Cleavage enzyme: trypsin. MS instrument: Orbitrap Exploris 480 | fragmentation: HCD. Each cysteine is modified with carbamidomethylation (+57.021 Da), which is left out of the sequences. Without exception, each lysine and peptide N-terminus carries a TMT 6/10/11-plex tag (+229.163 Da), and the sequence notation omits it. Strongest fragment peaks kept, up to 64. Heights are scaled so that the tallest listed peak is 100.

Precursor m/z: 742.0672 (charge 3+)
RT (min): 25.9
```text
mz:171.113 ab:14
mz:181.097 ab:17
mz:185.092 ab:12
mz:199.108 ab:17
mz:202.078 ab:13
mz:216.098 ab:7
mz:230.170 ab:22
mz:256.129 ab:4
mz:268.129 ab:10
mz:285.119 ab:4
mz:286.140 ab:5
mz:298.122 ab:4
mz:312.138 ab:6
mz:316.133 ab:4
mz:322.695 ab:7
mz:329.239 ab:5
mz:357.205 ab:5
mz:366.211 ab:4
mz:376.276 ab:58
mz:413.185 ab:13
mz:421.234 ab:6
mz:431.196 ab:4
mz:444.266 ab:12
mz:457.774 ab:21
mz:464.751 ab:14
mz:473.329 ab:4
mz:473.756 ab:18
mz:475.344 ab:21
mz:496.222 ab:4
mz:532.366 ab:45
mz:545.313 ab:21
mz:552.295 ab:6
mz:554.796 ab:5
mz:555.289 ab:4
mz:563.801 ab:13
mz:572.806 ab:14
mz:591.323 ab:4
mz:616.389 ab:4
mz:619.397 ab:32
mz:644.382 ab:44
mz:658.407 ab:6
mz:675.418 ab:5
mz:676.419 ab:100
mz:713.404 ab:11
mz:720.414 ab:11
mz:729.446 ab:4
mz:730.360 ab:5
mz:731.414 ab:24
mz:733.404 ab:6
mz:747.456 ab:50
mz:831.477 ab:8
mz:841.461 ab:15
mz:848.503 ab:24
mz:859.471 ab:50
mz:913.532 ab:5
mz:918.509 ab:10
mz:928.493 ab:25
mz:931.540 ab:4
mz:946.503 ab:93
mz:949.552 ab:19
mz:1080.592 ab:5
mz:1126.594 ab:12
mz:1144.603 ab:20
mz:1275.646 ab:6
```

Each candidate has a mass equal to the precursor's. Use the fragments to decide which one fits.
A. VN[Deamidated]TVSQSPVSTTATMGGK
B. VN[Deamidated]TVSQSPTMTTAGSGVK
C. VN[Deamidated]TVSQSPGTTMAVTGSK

The answer is B. Matching b and y ions: 9 for A, 19 for B and 9 for C.

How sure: 99%
Fragment assignments:
* 171.11 = internal-PT-28
* 181.10 = internal-PT-18
* 185.09 = internal-SP
* 199.11 = internal-PT
* 216.10 = internal-SQ
* 230.17 = whole tag
* 268.13 = internal-SPT-18
* 286.14 = internal-SPT
* 329.24 = b(1)
* 376.28 = y(1)
* 431.20 = internal-PTMT
* 444.27 = b(2)
* 475.34 = y(2)
* 532.37 = y(3)
* 545.31 = b(3)
* 591.32 = y(10)^2+
* 616.39 = a(4)
* 619.40 = y(4)
* 644.38 = b(4)
* 658.41 = y(5)-18
* 676.42 = y(5)
* 713.40 = b(5)-18
* 729.45 = y(6)-18
* 731.41 = b(5)
* 747.46 = y(6)
* 831.48 = y(7)-17
* 841.46 = b(6)-18
* 848.50 = y(7)
* 859.47 = b(6)
* 918.51 = a(7)
* 928.49 = b(7)-18
* 931.54 = y(8)-18
* 946.50 = b(7)
* 949.55 = y(8)
* 1080.59 = y(9)
* 1126.59 = b(9)-18
* 1144.60 = b(9)
* 1275.65 = b(10)